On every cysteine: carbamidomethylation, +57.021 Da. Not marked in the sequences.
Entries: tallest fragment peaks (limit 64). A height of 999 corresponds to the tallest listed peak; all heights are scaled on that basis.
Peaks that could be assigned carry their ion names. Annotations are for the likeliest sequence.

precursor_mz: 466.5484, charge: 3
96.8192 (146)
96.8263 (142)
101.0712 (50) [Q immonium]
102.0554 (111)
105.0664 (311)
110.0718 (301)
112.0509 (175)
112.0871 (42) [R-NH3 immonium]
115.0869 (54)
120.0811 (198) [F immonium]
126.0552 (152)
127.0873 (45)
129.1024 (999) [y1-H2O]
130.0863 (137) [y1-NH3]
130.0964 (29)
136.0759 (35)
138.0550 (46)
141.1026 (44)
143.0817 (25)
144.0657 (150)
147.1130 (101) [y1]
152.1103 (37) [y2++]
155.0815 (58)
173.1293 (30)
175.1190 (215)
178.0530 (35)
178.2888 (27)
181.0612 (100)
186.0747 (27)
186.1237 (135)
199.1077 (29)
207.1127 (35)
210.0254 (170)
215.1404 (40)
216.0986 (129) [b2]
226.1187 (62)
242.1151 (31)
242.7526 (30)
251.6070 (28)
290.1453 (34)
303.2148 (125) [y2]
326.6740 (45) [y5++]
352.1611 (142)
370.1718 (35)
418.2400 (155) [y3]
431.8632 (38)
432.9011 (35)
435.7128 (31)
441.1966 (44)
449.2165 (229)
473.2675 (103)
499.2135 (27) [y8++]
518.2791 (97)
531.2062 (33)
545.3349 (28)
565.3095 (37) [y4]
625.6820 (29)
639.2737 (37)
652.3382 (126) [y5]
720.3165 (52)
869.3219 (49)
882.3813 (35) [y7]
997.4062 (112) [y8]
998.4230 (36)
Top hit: SQGKDDDSFDRK, 0.99
Modified residues: none
Chemical formula: C56H88N18O24
Theoretical neutral mass: 1396.6219 Da
Share of listed intensity explained: 38%
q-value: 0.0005
Source protein: Melanophilin (MLPH, Q9BV36)
Neutral mass: 1396.623 Da

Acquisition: Taxonomy: Homo sapiens. Recorded for this sample: material: prostate tissue; clinical group: benign prostatic hyperplasia. Digestion protease: trypsin. MS2 spectra: HCD, acquired on Q Exactive.